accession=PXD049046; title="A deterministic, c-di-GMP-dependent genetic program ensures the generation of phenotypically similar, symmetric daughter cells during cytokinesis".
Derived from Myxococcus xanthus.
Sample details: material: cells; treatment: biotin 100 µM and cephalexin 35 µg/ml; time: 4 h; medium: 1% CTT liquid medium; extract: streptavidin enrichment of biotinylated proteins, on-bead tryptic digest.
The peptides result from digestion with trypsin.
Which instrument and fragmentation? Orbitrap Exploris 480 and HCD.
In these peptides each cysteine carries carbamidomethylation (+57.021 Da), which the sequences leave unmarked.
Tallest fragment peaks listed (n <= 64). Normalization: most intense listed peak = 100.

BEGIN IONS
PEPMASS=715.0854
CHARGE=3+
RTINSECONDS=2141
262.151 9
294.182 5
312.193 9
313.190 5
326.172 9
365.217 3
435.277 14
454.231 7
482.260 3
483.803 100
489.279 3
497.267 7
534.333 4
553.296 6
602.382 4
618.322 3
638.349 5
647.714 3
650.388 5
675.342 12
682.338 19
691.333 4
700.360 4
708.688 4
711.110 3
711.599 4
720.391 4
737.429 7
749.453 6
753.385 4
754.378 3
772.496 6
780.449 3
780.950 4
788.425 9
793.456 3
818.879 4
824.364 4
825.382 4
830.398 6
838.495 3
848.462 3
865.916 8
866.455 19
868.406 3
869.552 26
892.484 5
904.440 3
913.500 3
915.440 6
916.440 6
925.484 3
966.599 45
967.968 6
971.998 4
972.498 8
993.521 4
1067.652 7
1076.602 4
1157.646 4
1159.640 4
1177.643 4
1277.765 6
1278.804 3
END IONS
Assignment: IAPLDQVEPLTPPAVTALVAK, 0.90
Monoisotopic mass: 2142.2300 Da | Precursor error: +2.0 ppm | Matched intensity: 63% | Measured neutral mass: 2142.234 Da | Stretches of unproven order: I1-Q6, P9-L10, A14-V15, T16-K21
Annotated peaks:
  294.182 internal PLT-H2O
  312.193 internal PLT
  326.172 internal PLD
  365.217 internal PPAV
  435.277 y9²⁺
  454.231 internal PLDQ
  483.803 y10²⁺
  534.333 y11²⁺
  553.296 internal PLDQV
  602.382 y6
  638.349 b6
  682.338 internal PLDQVE
  720.391 b7-NH3
  737.429 b7
  772.496 y8
  848.462 b8-H2O
  866.455 b8
  869.552 y9
  966.599 y10
  1067.652 y11
  1076.602 b10
  1159.640 b11-H2O
  1177.643 b11
  1277.765 y13